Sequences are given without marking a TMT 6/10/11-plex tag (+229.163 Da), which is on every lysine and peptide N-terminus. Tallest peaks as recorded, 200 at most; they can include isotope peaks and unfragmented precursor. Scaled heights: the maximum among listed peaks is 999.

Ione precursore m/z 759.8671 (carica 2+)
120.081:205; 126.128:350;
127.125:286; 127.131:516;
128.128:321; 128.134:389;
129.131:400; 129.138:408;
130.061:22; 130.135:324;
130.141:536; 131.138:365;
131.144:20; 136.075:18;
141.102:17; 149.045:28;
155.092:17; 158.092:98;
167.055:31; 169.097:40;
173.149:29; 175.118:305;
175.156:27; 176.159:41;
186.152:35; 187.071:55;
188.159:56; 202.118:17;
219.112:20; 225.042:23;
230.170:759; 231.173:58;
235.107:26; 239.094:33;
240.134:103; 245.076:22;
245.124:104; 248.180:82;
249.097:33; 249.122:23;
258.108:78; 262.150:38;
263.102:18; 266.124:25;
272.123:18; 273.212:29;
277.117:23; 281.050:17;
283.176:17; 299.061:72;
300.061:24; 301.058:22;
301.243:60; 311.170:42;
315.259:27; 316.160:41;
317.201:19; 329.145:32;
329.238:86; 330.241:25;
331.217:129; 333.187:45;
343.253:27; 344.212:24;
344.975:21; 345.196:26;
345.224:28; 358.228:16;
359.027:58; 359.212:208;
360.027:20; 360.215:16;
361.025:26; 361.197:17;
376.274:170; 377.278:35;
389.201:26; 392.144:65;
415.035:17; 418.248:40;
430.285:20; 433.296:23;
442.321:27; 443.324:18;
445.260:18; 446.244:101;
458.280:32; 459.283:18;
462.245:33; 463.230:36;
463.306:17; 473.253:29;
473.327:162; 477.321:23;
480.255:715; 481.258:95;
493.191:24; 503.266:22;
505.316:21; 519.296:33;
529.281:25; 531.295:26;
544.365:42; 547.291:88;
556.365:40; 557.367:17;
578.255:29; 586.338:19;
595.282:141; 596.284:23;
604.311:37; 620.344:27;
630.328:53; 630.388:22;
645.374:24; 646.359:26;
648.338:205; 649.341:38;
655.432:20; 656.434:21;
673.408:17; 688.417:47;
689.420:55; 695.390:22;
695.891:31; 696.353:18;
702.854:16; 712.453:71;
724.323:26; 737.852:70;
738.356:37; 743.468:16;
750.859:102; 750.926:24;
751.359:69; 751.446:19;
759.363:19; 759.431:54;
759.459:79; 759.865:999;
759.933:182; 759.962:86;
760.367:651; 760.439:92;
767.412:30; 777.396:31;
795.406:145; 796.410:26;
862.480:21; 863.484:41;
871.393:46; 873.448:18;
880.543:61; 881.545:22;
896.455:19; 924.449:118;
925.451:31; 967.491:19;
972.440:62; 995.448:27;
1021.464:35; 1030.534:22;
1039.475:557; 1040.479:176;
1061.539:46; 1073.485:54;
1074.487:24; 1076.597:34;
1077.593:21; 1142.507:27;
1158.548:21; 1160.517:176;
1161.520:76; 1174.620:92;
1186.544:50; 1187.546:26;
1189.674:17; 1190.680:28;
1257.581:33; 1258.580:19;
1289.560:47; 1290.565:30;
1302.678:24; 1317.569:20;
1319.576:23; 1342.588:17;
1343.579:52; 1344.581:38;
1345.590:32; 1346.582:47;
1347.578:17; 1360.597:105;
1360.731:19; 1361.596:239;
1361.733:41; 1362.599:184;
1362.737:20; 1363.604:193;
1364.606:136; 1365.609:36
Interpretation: ESTTFEDFASR
Confidence: very strong, 99%
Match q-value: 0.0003; Neutral mass: 1517.720 Da; Order taken from the database: none
Annotated peaks:
175.118,y1 +R
262.150,y2 +S
333.187,y3 +A
480.255,y4 +F
595.282,y5 +D
724.323,y6 +E
871.393,y7 +F
972.440,y8 +T
1073.485,y9 +T
1160.517,y10 +S
359.212,b1 +E
446.244,b2 +S
547.291,b3 +T
648.338,b4 +T
795.406,b5 +F
924.449,b6 +E
1039.475,b7 +D
1186.544,b8 +F
1257.581,b9 +A
158.092,y1-NH3
245.124,y2-NH3
316.160,y3-NH3
462.245,y4-H2O
463.230,y4-NH3
578.255,y5-NH3
1142.507,y10-H2O
529.281,b3-H2O
630.328,b4-H2O
777.396,b5-H2O
1021.464,b7-H2O
331.217,a1
418.248,a2
519.296,a3
620.344,a4
767.412,a5
896.455,a6
1158.548,a8
750.859,precursor-H2O^2
759.865,precursor^2
219.112,internal-FA
235.107,internal-DF-CO
245.076,internal-ED
249.122,internal-TF
263.102,internal-DF
277.117,internal-FE
392.144,internal-FED
493.191,internal-TFED
120.081,F immonium
230.170,whole tag
126.128,reporter
127.125,reporter
127.131,reporter
128.128,reporter
128.134,reporter
129.131,reporter
129.138,reporter
130.135,reporter
130.141,reporter
131.138,reporter
131.144,reporter
231.173,whole tag+i
360.215,b1+i
481.258,y4+i
596.284,y5+i
649.341,b4+i
751.359,precursor-H2O^2+i
760.367,precursor^2+i
796.410,b5+i
925.451,b6+i
1040.479,b7+i
1074.487,y9+i
1161.520,y10+i
1187.546,b8+i
1258.580,b9+i

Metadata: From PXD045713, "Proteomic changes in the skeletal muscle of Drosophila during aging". Species of origin: Drosophila melanogaster. Recorded for this sample: run type: fraction series; strain: w1118; material: thorax (skeletal muscle), male; mixed conditions: age 1 week and 8 weeks; fraction: 3. The peptides come from proteins digested with trypsin. Acquisition details: instrument Orbitrap Fusion, fragmentation HCD.